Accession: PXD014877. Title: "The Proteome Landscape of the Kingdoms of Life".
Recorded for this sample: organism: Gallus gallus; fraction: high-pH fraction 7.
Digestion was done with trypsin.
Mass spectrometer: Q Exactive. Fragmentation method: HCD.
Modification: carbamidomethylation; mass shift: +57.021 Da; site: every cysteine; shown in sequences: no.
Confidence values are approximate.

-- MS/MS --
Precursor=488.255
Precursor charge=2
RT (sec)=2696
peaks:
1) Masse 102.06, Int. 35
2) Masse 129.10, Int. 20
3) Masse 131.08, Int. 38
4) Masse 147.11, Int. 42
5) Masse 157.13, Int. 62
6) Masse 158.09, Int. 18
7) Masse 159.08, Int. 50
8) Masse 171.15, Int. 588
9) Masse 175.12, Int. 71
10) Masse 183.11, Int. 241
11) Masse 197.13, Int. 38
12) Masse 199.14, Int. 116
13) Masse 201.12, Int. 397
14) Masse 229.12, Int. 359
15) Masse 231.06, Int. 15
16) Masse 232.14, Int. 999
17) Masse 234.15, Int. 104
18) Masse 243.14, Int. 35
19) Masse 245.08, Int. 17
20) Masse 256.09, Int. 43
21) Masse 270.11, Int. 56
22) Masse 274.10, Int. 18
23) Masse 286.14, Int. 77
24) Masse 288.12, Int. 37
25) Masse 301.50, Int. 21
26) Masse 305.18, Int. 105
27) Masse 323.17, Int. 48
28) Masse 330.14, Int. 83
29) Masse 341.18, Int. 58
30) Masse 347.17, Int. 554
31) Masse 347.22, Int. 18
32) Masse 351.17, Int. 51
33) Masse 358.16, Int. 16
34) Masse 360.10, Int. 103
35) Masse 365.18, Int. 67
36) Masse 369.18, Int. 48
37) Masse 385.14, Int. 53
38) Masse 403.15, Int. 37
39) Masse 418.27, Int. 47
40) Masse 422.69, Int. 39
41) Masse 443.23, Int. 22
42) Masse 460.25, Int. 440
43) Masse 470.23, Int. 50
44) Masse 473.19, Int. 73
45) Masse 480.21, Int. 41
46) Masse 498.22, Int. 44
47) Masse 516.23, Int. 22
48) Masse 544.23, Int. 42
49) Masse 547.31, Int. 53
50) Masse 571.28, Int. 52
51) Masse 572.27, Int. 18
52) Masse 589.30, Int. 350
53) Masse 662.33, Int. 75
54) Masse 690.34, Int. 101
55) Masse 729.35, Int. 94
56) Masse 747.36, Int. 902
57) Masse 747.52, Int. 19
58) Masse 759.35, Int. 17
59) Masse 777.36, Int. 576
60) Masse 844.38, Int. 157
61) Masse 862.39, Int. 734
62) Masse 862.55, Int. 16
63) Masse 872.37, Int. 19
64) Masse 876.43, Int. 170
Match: VVDDELASK
Probability: 0.99
Competing matches: nothing close
Modifications: none
Calculated monoisotopic mass: 974.4920 Da
Explained intensity: 28%
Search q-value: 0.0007
Protein: Dihydrolipoamide acetyltransferase component of pyruvate dehydrogenase complex (RCJMB04_17g4, Q5F3G9)
Protein's organism: Gallus gallus
Order not shown by the fragments: none
Peak annotations: 102.06 E immonium, 129.10 y1-H2O, 147.11 y1, 171.15 a2, 199.14 b2, 201.12 y4-NH3++, 234.15 y2, 305.18 y3, 358.16 DEL internal, 360.10 DDE internal, 418.27 y4, 473.19 DDEL internal, 547.31 y5, 662.33 y6, 759.35 y7-H2O, 777.36 y7, 876.43 y8